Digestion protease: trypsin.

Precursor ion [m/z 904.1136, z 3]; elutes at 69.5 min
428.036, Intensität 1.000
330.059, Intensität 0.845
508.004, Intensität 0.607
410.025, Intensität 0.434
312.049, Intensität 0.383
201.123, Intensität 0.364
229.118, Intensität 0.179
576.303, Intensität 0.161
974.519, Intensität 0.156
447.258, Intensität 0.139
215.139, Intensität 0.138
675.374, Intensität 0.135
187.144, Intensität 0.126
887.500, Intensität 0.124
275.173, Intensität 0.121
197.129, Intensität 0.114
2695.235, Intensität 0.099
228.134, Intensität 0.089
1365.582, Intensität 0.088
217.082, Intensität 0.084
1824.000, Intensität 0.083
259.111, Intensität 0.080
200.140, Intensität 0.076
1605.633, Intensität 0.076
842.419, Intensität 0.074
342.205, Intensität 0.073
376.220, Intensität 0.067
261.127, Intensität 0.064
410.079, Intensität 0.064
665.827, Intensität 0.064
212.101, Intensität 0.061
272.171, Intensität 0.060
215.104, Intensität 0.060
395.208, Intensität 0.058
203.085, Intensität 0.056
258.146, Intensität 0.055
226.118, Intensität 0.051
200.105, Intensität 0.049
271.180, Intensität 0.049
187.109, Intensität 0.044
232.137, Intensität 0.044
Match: AMTLFWQHGYEATSLADLVEATGAK [90%]
Bond coverage: 7 of 24
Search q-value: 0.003
Neutral mass: 2709.319 Da
Residues whose order the peaks leave open: A1-M2, T3-L15, A16-L18, G23-K25
Peak identities: 200.140 (y2-H2O), 201.123 (y2-NH3), 203.085 (b2), 258.146 (y3-NH3), 275.173 (y3), 376.220 (y4), 447.258 (y5), 576.303 (y6), 675.374 (y7), 974.519 (y10)